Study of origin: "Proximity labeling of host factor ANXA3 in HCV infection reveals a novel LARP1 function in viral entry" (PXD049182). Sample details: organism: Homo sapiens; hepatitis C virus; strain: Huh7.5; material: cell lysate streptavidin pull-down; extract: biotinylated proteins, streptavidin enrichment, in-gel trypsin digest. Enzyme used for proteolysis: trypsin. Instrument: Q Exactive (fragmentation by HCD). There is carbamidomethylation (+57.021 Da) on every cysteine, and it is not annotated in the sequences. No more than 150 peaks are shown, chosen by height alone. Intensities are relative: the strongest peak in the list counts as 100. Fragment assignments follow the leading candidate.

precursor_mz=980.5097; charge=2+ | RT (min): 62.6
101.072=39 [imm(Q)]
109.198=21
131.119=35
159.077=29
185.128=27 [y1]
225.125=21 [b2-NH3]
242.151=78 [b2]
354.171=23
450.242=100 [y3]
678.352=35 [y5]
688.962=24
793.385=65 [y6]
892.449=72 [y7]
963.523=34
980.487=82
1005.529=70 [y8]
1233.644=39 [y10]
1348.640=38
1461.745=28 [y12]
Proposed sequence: LQQELDDLLVDLDHQR(+10) [0.99]
Monoisotopic mass: 1958.9937 Da
Error: +5.7 ppm
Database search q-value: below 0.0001
Protein: Myosin-9 (MYH9, P35579)
Neutral mass: 1959.005 Da
Order not shown by the fragments: L1-Q2, Q3-E4, L5-D6, D7-L8, L12-D13, H14-Q15